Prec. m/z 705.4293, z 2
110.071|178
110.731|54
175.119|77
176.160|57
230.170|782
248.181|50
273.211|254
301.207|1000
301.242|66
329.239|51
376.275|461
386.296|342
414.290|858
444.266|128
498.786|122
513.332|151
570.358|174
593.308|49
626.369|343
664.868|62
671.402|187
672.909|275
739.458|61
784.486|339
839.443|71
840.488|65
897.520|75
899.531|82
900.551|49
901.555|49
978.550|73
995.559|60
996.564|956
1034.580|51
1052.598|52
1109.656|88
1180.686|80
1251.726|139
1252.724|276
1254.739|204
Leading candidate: [TMT6plex]-AIPDITGHK[TMT6plex] (0.99)
PTMs: a TMT 6/10/11-plex tag on the N-terminus and a TMT 6/10/11-plex tag on K9
Chemical formula: C58[13C]8H110N14[15N]2O17
Calculated monoisotopic mass: 1408.8444 Da
Precursor mass error: -0.2 ppm
Share of listed intensity explained: 76%
Observed mass: 1408.844 Da
Residues the ladder does not order: P3-D4
Peak identities:
  110.071 immonium H
  230.170 whole tag
  273.211 a1
  301.207 b1
  376.275 y1
  386.296 a2
  414.290 b2
  498.786 y7^2
  513.332 y2
  570.358 y3
  626.369 b4
  671.402 y4
  739.458 b5
  784.486 y5
  897.520 b7
  978.550 y7-H2O
  996.564 y7
  1034.580 b8
  1109.656 y8

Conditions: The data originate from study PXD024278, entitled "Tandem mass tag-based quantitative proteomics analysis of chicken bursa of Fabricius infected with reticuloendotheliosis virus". Sample organism: Gallus gallus. Sample details: strain: specific-pathogen-free chicken; material: bursa of Fabricius; fraction: 5. The peptides come from proteins digested with trypsin. Acquired on Q Exactive Plus with HCD.